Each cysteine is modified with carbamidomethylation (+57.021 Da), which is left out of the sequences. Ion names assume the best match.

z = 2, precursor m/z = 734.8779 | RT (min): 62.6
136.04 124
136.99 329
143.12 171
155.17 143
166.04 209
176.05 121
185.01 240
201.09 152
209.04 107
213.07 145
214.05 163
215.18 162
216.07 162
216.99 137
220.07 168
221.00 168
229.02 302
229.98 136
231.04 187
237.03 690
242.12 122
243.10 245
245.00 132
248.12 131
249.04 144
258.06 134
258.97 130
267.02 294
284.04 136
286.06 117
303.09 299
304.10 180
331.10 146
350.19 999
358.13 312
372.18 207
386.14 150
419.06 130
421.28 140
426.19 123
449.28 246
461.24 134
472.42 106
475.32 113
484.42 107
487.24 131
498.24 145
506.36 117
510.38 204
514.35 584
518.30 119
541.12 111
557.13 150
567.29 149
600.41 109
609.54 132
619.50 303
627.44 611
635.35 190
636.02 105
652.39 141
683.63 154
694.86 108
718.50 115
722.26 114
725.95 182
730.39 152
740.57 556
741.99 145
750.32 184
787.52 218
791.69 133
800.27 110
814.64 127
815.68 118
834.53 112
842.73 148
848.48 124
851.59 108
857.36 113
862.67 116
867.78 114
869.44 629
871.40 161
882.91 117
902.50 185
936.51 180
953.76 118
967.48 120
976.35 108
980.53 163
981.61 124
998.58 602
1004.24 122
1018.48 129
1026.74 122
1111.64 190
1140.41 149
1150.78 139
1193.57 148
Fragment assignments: {"185.01": "y1 +R(+10)", "514.35": "y4 +TNN", "627.44": "y5 +L", "740.57": "y6 +L", "869.44": "y7 +E", "998.58": "y8 +E", "1111.64": "y9 +L", "229.02": "b2 +LD", "358.13": "b3 +E", "600.41": "b5 +LE", "201.09": "a2", "725.95": "p-H2O(2+)"}
Rank 1: LDELEELLTNNR(+10)
Confidence: 0.99
Mods: a heavy SILAC label on R12 | Molecular formula: C55[13C]6H103N13[15N]4O24 | Error: -2.2 ppm | Cleavages seen: 8 of 11 | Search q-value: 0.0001 | Measured neutral mass: 1467.741 Da | Order taken from the database: L1-D2, T9-N11

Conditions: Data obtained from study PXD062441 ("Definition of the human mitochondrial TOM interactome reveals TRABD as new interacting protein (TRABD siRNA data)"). Organism: Homo sapiens. The sample: strain: HEK293 Flp-In T-REx; material: whole cell lysate; medium: SILAC DMEM high glucose with 10% dialyzed FBS; time: 72 h after siRNA transfection; silac mix: TRABD siRNA versus non-targeting siRNA. Protease used: trypsin. Acquisition details: instrument Orbitrap Ascend, fragmentation HCD. Expect fragment mass errors of up to 0.5 m/z.